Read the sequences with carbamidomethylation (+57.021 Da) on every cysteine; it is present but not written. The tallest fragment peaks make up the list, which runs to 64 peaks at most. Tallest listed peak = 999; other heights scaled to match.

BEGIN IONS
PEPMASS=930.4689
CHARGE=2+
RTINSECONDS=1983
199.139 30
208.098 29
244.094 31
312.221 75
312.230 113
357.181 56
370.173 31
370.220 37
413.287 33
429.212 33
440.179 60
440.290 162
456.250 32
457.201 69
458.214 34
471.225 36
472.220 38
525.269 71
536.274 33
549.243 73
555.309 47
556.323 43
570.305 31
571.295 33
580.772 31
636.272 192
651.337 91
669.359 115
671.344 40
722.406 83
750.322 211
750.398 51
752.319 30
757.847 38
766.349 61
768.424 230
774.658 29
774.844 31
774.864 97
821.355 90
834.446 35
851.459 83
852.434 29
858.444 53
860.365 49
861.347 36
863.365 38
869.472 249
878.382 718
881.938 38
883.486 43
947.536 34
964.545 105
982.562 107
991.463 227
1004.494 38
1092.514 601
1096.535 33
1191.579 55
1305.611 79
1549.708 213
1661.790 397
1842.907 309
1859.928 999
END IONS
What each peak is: 549.243 [y(4)], 636.272 [y(5)], 750.322 [y(6)], 821.355 [y(7)], 878.382 [y(8)], 991.463 [y(9)], 1092.514 [y(10)], 1191.579 [y(11)], 1305.611 [y(12)], 774.864 [y(14) 2+], 1661.790 [y(15)], 312.230 [b(3)], 440.290 [b(4)], 555.309 [b(5)], 669.359 [b(6)], 768.424 [b(7)], 869.472 [b(8)], 982.562 [b(9)], 860.365 [y(8)-H2O], 861.347 [y(8)-NH3], 766.349 [y(14)-NH3 2+], 651.337 [b(6)-H2O], 851.459 [b(8)-H2O], 852.434 [b(8)-NH3], 964.545 [b(9)-H2O], 1859.928 [precursor], 244.094 [internal-QD], 457.201 [internal-QDNV]
Peptide matches:
* VVIQDNVTLGANSCVDR [99%]
Mass error: +1.4 ppm; Cleavages seen: 12 of 16; Protein match: UDP-3-O-acylglucosamine N-acyltransferase (lpxD, B8GWR3); Location: 210-226; Measured neutral mass: 1858.923 Da; Order taken from the database: C14-R17

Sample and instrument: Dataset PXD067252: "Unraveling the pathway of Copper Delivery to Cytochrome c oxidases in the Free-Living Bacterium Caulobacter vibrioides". Taxonomy: Caulobacter vibrioides NA1000. Sample details: strain: NA1000; material: whole cells. Proteolysis was carried out with trypsin. The mass spectrometer used for acquisition was timsTOF Pro.